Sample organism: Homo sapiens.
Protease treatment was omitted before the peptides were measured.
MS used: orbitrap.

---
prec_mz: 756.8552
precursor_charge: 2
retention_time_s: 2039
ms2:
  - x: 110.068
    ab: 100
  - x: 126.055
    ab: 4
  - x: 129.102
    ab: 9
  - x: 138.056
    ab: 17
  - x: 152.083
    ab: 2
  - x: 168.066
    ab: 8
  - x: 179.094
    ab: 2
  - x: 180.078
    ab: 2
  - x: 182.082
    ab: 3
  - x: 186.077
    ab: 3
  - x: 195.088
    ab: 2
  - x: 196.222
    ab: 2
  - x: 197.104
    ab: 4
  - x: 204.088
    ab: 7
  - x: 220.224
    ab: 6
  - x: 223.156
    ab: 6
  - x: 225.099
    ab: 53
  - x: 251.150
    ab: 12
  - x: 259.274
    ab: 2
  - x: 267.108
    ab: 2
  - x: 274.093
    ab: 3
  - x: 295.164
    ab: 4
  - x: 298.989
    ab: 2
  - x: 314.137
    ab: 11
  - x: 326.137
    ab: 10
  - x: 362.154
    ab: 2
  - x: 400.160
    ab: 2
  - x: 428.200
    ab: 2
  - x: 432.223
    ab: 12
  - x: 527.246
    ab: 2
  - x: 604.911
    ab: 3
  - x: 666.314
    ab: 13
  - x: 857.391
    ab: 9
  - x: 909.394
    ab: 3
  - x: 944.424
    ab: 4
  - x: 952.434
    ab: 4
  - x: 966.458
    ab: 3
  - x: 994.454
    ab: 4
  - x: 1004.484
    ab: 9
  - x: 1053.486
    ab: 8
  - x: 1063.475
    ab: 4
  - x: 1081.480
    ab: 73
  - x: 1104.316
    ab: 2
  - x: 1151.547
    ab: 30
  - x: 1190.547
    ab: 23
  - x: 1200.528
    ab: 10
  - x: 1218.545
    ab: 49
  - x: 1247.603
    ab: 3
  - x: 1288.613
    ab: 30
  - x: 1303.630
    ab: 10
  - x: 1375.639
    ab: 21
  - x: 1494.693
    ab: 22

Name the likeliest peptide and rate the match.
HSHFSREAEHLY
Confidence in the match: 99%
Also possible: none

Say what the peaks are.
b9: 1081.480
b2: 225.099
b10: 1218.545
y10: 1288.613
y9: 1151.547
a10: 1190.547
y11: 1375.639
b11++: 666.314
internal HL: 251.150
y3: 432.223
b10-H2O: 1200.528
y8: 1004.484
a9: 1053.486
internal HL-CO: 223.156
b8: 952.434
a2: 197.104
b9-H2O: 1063.475
y2: 295.164
y1: 182.082
internal EH: 267.108
b3: 362.154

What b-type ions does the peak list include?
b2, b3, b8, b9, b10 and b11.

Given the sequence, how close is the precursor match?
With a calculated m/z of 756.8526, the error comes to +3.5 ppm.